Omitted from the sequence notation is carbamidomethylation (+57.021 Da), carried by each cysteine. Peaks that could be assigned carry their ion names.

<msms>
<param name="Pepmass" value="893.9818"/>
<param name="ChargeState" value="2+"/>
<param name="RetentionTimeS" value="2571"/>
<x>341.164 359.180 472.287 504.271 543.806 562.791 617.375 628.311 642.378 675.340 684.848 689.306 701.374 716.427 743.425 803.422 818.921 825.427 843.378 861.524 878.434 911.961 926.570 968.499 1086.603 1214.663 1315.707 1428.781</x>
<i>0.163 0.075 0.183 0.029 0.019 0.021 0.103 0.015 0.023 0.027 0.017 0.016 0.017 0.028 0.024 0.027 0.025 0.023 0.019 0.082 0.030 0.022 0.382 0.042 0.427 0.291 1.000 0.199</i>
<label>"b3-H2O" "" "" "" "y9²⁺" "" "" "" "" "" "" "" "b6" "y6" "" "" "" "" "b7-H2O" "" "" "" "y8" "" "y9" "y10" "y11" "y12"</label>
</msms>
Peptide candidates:
  ATWITQCPLVLLDTR, 0.99
Modified residues: only the fixed ones; Calculated monoisotopic mass: 1785.9447 Da; Matched intensity: 76%; Backbone bonds with an ion: 6 of 14; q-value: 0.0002; Measured neutral mass: 1785.949 Da; Order not shown by the fragments: A1-W3, P8-L9, V10-R15

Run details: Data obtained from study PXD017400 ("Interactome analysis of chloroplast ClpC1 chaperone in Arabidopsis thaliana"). Derived from Arabidopsis thaliana. Recorded for this sample: material: rosette leaf, StrepTactin affinity eluate. Digestion enzyme: trypsin. Measured on Q Exactive.